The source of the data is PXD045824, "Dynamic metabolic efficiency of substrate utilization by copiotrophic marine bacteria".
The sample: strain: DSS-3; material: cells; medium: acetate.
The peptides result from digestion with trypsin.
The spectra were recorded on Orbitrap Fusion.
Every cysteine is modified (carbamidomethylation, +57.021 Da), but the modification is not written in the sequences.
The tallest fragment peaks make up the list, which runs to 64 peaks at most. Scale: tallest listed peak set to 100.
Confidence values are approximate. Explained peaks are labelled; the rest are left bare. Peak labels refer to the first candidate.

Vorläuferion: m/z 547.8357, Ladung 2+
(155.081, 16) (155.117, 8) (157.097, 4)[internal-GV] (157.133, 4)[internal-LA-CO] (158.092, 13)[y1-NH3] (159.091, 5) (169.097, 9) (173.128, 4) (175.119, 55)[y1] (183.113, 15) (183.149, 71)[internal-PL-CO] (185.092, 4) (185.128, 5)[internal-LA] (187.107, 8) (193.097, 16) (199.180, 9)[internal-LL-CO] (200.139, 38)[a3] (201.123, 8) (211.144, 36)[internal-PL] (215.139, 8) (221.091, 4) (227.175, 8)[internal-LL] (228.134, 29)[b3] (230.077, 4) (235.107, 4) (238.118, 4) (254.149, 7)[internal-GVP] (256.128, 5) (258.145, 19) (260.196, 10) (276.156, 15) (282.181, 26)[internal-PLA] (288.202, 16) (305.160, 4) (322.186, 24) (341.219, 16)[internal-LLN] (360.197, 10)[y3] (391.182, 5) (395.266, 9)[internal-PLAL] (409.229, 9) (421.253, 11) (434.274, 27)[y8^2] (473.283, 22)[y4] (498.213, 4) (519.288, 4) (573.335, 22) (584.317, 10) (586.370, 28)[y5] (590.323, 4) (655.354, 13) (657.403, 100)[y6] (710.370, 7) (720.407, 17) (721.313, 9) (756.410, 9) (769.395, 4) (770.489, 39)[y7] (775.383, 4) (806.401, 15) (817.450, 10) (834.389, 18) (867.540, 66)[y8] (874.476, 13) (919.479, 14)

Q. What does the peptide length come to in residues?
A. It has 11 residues.

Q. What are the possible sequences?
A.
- AGVPLALLNAR: near certain, 99%